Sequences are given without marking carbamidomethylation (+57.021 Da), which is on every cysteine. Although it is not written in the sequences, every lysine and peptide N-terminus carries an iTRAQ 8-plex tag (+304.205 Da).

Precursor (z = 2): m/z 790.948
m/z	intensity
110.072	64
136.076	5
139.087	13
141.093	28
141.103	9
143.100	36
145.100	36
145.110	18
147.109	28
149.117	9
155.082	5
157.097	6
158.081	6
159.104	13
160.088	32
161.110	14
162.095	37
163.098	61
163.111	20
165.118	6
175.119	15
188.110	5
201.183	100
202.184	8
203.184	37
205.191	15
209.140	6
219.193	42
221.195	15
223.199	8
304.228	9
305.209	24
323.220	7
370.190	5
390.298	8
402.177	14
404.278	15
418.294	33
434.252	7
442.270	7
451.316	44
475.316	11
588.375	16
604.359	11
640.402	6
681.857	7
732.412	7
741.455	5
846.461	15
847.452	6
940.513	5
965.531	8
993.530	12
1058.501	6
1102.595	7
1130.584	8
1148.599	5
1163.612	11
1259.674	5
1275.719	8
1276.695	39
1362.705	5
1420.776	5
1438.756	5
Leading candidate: LGEQNFHK
ID confidence: confident
Monoisotopic mass: 1579.8932 Da; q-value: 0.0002; Observed mass: 1579.881 Da
Fragment assignments: 110.072 imm(H), 305.209 cleaved tag, 390.298 a1+, 418.294 b1+, 451.316 y1+, 475.316 b2+, 588.375 y2+, 604.359 b3+, 732.412 b4+, 846.461 b5+, 965.531 a6+, 993.530 b6+, 1102.595 a7+, 1130.584 b7+, 1163.612 y7+

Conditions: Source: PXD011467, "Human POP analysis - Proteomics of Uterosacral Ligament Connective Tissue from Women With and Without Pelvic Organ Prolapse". The sample analysed here came from Homo sapiens. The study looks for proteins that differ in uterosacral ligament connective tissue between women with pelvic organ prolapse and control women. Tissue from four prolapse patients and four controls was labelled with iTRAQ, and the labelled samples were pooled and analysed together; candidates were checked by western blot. Recorded for this sample: material: uterosacral ligament connective tissue. enzyme=trypsin. The mass spectrometer used for acquisition was Q Exactive.